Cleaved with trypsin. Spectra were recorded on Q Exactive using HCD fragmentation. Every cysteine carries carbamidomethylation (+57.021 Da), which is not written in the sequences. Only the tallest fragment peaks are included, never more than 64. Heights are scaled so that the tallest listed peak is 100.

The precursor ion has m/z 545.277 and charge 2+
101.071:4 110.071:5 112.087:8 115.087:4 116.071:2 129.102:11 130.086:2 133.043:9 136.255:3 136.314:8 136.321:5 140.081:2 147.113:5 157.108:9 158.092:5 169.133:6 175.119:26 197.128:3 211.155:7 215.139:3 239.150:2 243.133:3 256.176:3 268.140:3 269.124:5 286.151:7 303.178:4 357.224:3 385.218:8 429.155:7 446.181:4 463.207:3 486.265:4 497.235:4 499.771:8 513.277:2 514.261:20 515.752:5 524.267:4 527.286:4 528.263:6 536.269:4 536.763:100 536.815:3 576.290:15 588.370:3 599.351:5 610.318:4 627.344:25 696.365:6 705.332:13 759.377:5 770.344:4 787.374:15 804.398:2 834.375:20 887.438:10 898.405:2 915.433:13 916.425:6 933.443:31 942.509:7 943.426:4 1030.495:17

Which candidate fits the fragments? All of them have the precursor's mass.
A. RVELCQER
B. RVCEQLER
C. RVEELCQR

C (RVEELCQR). The b and y ion matches total 7 for A, 5 for B and 13 for C.

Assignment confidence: very strong, 99%
Matched peaks: 536.76 [parent-NH3++], 933.44 [y(7)], 175.12 [y(1)], 627.34 [b(5)], 514.26 [b(4)], 834.38 [y(6)], 576.29 [y(4)], 787.37 [b(6)], 915.43 [b(7)], 705.33 [y(5)], 887.44 [a(7)], 133.04 [immonium C(cam)], 157.11 [y(1)-H2O], 112.09 [immonium R-NH3], 385.22 [b(3)], 286.15 [y(2)-NH3], 916.43 [y(7)-NH3], 759.38 [a(6)], 599.35 [a(5)], 158.09 [y(1)-NH3], 610.32 [b(5)-NH3], 486.27 [a(4)], 446.18 [y(3)-NH3], 497.24 [b(4)-NH3], 536.27 [parent-H2O++], 101.07 [immonium Q], 770.34 [b(6)-NH3], 303.18 [y(2)], 463.21 [y(3)], 243.13 [int(EL)], 215.14 [int(EL-CO)], 357.22 [a(3)], 256.18 [b(2)], 239.15 [b(2)-NH3], 898.41 [b(7)-NH3]